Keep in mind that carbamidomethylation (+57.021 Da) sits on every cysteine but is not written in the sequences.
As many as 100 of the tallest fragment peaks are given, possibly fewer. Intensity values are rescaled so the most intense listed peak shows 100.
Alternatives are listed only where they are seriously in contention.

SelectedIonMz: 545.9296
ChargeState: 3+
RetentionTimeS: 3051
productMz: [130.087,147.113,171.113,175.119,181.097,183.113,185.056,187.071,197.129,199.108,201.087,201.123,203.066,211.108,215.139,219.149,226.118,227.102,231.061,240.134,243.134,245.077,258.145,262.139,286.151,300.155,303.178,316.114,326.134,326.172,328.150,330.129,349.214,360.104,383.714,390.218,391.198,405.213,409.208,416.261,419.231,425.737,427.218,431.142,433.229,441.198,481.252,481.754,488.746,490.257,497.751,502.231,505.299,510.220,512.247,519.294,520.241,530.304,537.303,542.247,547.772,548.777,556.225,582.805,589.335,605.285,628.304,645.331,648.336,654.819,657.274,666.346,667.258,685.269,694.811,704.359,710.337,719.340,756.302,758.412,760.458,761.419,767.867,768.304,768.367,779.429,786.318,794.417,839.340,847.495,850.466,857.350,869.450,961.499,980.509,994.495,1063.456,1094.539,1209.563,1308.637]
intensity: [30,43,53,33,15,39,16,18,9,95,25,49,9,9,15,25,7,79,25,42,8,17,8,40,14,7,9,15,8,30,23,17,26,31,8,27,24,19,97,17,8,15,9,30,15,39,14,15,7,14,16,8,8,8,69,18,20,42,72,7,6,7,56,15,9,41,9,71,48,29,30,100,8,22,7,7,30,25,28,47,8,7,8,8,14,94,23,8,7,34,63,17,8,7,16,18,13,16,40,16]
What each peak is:
* 147.113 = y1 +K
* 262.139 = y2 +D
* 409.208 = y3 +F
* 537.303 = y4 +K
* 666.346 = y5 +E
* 779.429 = y6 +L
* 390.218 = y6++
* 850.466 = y7 +A
* 425.737 = y7++
* 490.257 = y8++ +E
* 1094.539 = y9 +D
* 547.772 = y9++
* 1209.563 = y10 +D
* 605.285 = y10++
* 1308.637 = y11 +V
* 654.819 = y11++
* 719.340 = y12++ +E
* 767.867 = y13++ +P
* 512.247 = y13+++
* 199.108 = b2 +TP
* 328.150 = b3 +E
* 427.218 = b4 +V
* 542.247 = b5 +D
* 657.274 = b6 +D
* 786.318 = b7 +E
* 857.350 = b8 +A
* 130.087 = y1-NH3
* 391.198 = y3-H2O
* 519.294 = y4-H2O
* 648.336 = y5-H2O
* 761.419 = y6-H2O
* 961.499 = y8-H2O
* 481.252 = y8-H2O++
* 710.337 = y12-H2O++
* 181.097 = b2-H2O
* 768.304 = b7-H2O
* 839.340 = b8-H2O
* 171.113 = a2
* 300.155 = a3
* 201.087 = internal-EA
* 203.066 = internal-DD-CO
* 215.139 = internal-LE-CO
* 227.102 = internal-PE
* 231.061 = internal-DD
* 240.134 = internal-EK-H2O
* 243.134 = internal-LE
* 245.077 = internal-DE
* 258.145 = internal-EK
* 316.114 = internal-DEA
* 326.172 = internal-PEV
* 330.129 = internal-VDD
* 360.104 = internal-DDE
* 405.213 = internal-EKF
* 431.142 = internal-DDEA
* 441.198 = internal-PEVD
* 520.241 = internal-EKFD
* 556.225 = internal-PEVDD
* 685.269 = internal-PEVDDE
* 481.754 = y8-H2O++ M+1
* 768.367 = y13++ M+1
Sequence: TPEVDDEALEKFDK
Confidence in the match: firm
Modifications: none
Molecular formula: C71H110N16O28
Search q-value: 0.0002
Protein: Beta-lactoglobulin (LGB, P02754)
Order not fixed by the main ion series: none

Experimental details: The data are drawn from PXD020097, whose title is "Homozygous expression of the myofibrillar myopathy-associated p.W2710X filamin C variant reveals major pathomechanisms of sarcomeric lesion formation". In terms of species, the sample is from Mus musculus. Digestion was done with trypsin. Recorded on Q Exactive.